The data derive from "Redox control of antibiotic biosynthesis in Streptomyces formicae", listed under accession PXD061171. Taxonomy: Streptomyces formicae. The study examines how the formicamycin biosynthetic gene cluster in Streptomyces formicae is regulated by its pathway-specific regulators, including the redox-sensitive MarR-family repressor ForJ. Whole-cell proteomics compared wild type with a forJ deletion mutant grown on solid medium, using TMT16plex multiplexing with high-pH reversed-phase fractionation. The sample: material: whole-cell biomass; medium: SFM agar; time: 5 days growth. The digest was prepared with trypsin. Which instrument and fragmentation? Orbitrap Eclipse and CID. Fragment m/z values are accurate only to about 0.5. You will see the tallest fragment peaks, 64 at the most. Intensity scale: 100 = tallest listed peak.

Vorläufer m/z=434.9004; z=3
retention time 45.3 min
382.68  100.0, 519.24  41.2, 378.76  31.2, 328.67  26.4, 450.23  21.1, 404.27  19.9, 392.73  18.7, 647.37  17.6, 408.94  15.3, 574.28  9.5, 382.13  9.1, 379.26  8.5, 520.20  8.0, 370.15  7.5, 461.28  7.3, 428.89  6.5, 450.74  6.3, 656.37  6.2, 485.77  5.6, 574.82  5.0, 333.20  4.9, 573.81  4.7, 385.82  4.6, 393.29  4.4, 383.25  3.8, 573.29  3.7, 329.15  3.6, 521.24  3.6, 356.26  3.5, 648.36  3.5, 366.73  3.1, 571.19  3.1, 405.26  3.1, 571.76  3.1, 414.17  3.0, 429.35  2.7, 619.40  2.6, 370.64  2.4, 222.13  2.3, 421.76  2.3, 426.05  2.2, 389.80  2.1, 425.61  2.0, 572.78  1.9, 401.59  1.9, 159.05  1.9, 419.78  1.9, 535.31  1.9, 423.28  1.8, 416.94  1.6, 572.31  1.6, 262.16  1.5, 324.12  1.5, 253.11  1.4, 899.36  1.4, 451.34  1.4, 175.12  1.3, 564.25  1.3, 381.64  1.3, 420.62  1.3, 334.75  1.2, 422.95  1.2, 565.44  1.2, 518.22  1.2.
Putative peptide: (+304.21)-VGWHDAASR
Conf.: almost certain, 99%
Mods: a TMTpro tag on the N-terminus | Chemical formula: C51[13C]7H88N16[15N]2O16 | Error: -0.6 ppm | Intensity explained: 39% | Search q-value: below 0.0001 | Protein match: Isovaleryl-CoA dehydrogenase (KY5_2919, A0A291Q8X0) | Organism: Streptomyces formicae | Neutral mass: 1301.679 Da | Order not shown by the fragments: V1-G2, D5-A6, A7-R9
Fragment matches:
382.68  100.0 (unassigned), 519.24  41.2 (y5), 378.76  31.2 (unassigned), 328.67  26.4 (y6++), 450.23  21.1 (y8++ or b5++), 404.27  19.9 (b1 or y4), 392.73  18.7 (b4++), 647.37  17.6 (b3), 408.94  15.3 (unassigned), 574.28  9.5 (unassigned), 382.13  9.1 (unassigned), 379.26  8.5 (unassigned), 520.20  8.0 (y5 isotope), 370.15  7.5 (unassigned), 461.28  7.3 (b2), 428.89  6.5 (unassigned), 450.74  6.3 (unassigned), 656.37  6.2 (y6), 485.77  5.6 (b6++), 574.82  5.0 (unassigned), 333.20  4.9 (y3), 573.81  4.7 (unassigned), 385.82  4.6 (unassigned), 393.29  4.4 (unassigned), 383.25  3.8 (unassigned), 573.29  3.7 (unassigned), 329.15  3.6 (unassigned), 521.24  3.6 (unassigned), 356.26  3.5 (unassigned), 648.36  3.5 (b3 isotope), 366.73  3.1 (unassigned), 571.19  3.1 (unassigned), 405.26  3.1 (unassigned), 571.76  3.1 (unassigned), 414.17  3.0 (unassigned), 429.35  2.7 (unassigned), 619.40  2.6 (a3), 370.64  2.4 (unassigned), 222.13  2.3 (unassigned), 421.76  2.3 (y7++), 426.05  2.2 (unassigned), 389.80  2.1 (unassigned), 425.61  2.0 (unassigned), 572.78  1.9 (unassigned), 401.59  1.9 (unassigned), 159.05  1.9 (unassigned), 419.78  1.9 (unassigned), 535.31  1.9 (unassigned), 423.28  1.8 (unassigned), 416.94  1.6 (unassigned), 572.31  1.6 (unassigned), 262.16  1.5 (unassigned), 324.12  1.5 (unassigned), 253.11  1.4 (unassigned), 899.36  1.4 (unassigned), 451.34  1.4 (unassigned), 175.12  1.3 (unassigned), 564.25  1.3 (unassigned), 381.64  1.3 (unassigned), 420.62  1.3 (unassigned), 334.75  1.2 (unassigned), 422.95  1.2 (unassigned), 565.44  1.2 (unassigned), 518.22  1.2 (unassigned).